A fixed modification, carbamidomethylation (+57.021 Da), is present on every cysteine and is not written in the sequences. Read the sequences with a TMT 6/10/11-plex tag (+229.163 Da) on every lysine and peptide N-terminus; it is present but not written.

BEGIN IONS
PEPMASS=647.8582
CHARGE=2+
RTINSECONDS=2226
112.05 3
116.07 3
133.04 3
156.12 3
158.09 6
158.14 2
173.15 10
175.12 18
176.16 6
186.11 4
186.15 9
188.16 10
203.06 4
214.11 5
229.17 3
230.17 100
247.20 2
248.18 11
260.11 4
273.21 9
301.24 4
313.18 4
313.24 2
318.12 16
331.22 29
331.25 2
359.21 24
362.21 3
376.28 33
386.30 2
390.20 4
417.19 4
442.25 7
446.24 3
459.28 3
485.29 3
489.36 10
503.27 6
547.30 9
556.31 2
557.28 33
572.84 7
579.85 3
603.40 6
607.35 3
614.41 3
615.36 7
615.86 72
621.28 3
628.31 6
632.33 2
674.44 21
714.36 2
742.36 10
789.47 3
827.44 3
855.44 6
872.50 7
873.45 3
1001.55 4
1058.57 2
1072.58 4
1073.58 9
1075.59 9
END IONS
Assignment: EM[+15.9949]DANLK 99%
Modifications: oxidation on M2
Bond coverage: 6 of 6
From protein: Large ribosomal subunit protein uL5c (rpl5, Q4G355)
Location: 50-56
Species: Emiliania huxleyi
Order taken from the database: none
Explained peaks: 230.17 [whole tag] | 331.22 [a1] | 359.21 [b1] | 376.28 [y1] | 442.25 [b2-CH4SO] | 489.36 [y2] | 557.28 [b3-CH4SO] | 603.40 [y3] | 615.86 [precursor-CH4SO^2+] | 621.28 [b3] | 628.31 [b4-CH4SO] | 674.44 [y4] | 742.36 [b5-CH4SO] | 789.47 [y5] | 855.44 [b6-CH4SO] | 872.50 [y6-CH4SO]

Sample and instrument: organism=Emiliania huxleyi. Protease used: trypsin. Instrument used: Q Exactive HF. Fragmentation used: HCD.